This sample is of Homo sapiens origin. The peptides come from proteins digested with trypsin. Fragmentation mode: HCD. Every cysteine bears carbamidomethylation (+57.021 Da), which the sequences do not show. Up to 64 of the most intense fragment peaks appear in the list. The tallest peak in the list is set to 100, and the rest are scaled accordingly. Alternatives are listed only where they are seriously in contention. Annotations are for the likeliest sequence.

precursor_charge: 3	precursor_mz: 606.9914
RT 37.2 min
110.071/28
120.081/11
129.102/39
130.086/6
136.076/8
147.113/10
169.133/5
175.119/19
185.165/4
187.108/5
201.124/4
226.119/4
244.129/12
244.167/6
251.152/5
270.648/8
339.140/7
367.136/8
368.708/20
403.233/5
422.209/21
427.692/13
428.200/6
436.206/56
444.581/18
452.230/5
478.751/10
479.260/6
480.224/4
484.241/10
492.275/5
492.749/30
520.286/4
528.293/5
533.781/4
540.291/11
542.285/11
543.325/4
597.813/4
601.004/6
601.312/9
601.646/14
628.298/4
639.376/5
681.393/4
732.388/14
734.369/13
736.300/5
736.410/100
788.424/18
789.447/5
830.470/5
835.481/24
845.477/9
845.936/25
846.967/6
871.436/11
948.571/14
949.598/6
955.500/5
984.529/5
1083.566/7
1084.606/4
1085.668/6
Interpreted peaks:
175.12 y(1)
403.23 y(3)
540.29 y(4)
270.65 y(4)(2+)
736.41 y(6)
368.71 y(6)(2+)
835.48 y(7)
948.57 y(8)
788.42 y(13)(2+)
845.94 y(14)(2+)
244.13 b(2)
436.21 b(7)(2+)
492.75 b(8)(2+)
1083.57 b(9)
542.29 b(9)(2+)
226.12 b(2)-18
427.69 b(7)-17(2+)
484.24 b(8)-17(2+)
601.31 parent-17(3+)
251.15 int(HL)
110.07 imm. H
120.08 imm. F
601.65 parent-17(3+) 13C
Hits:
- KDSQQFHLVPVHLDR (99%)
Molecular formula: C81H127N25O23
Theoretical neutral mass: 1817.9537 Da
Precursor error: -0.7 ppm
Protein match: Ribonuclease 7 (RNASE7, Q9H1E1)
Species: Homo sapiens
Measured neutral mass: 1817.952 Da
Order taken from the database: S3-H7, P10-V11, L13-D14